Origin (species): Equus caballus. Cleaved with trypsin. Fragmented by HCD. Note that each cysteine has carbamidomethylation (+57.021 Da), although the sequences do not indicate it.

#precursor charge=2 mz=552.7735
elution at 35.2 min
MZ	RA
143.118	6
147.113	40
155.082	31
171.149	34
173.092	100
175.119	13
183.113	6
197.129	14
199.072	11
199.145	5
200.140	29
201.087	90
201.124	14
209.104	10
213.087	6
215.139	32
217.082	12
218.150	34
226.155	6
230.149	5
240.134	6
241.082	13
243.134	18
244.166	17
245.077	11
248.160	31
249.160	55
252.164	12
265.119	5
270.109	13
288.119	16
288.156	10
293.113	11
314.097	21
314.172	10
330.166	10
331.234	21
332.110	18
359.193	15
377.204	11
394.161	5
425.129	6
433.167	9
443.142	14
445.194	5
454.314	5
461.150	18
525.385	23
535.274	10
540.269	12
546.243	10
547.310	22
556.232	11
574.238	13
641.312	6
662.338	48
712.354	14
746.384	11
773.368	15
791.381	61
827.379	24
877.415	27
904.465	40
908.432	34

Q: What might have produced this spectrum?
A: AELEDSEIAK (very strong, 99%)

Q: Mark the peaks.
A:
y1+	147.113
y2+	218.150
y3+	331.234
y5+	547.310
y6+	662.338
y7+	791.381
y8+	904.465
b2+	201.087
b3+	314.172
y2-H2O+	200.140
y2-NH3+	201.124
y7-H2O+	773.368
a2+	173.092
internal EDS-H2O	314.097
internal SEI	330.166
internal EDS	332.110
internal LEDS	445.194
internal EDSE	461.150

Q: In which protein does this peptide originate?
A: Protein S100-A6 (S100A6, O77691), residues 46 to 55.

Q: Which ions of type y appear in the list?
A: y1, y2, y3, y5, y6, y7 and y8.